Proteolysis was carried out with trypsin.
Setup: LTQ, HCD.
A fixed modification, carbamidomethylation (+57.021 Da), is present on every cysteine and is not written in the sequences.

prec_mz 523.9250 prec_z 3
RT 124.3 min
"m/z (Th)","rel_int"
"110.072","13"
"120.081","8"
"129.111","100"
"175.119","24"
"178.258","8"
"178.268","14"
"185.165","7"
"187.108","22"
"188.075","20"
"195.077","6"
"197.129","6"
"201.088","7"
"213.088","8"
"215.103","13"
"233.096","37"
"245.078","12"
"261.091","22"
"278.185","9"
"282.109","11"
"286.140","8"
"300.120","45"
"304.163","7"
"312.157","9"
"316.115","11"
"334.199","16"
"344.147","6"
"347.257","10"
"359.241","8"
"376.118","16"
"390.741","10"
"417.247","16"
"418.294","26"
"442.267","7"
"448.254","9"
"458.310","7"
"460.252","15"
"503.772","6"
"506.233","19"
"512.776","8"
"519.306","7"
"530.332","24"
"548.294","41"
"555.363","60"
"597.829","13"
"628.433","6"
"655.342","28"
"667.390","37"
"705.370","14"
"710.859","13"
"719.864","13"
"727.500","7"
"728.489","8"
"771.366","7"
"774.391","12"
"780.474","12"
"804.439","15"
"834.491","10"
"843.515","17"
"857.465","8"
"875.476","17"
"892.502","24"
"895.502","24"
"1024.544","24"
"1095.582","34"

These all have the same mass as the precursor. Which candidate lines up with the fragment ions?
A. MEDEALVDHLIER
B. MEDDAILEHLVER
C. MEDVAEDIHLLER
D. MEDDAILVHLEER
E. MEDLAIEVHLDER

Answer C: MEDVAEDIHLLER. Matched b and y ions stand at 11 for A, 9 for B, 19 for C, 9 for D and 7 for E.

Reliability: secure
Matched peaks: [(175.119, "y1"), (304.163, "y2"), (417.247, "y3"), (530.332, "y4"), (667.390, "y5"), (334.199, "y5 2+"), (780.474, "y6"), (390.741, "y6 2+"), (895.502, "y7"), (448.254, "y7 2+"), (1024.544, "y8"), (512.776, "y8 2+"), (1095.582, "y9"), (548.294, "y9 2+"), (597.829, "y10 2+"), (655.342, "y11 2+"), (719.864, "y12 2+"), (261.091, "b2"), (376.118, "b3"), (503.772, "y8-H2O 2+"), (710.859, "y12-H2O 2+"), (233.096, "a2"), (187.108, "int DV-CO"), (201.088, "int AE"), (215.103, "int DV"), (245.078, "int ED"), (286.140, "int DVA"), (316.115, "int AED"), (344.147, "int EDV"), (110.072, "Imm-H")]